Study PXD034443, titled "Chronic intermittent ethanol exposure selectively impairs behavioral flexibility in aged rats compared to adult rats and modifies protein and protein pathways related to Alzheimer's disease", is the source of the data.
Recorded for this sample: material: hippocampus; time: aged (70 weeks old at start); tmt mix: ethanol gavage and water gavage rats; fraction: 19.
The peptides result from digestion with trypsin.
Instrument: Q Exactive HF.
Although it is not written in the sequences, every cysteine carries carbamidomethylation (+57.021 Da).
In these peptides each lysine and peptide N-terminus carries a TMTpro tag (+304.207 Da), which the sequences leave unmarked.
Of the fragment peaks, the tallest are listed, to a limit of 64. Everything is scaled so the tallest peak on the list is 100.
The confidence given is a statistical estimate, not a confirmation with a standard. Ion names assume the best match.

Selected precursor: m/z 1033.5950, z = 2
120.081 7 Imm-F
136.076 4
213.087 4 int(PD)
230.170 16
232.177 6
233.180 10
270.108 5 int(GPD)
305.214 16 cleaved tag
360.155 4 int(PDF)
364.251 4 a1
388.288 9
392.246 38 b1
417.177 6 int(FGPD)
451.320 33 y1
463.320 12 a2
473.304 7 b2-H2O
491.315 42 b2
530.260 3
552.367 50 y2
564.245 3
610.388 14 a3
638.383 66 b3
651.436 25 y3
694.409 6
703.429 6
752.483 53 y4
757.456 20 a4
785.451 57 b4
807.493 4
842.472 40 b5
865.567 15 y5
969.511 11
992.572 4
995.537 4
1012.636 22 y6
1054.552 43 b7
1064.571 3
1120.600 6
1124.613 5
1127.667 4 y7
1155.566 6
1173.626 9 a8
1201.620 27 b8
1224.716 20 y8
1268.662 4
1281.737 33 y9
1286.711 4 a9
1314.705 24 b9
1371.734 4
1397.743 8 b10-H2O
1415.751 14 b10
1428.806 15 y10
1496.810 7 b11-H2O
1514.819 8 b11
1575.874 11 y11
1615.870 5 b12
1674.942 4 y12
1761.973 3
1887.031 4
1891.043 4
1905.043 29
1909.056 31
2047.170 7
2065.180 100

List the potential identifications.
1. SVFFGPDFITVTK: 0.99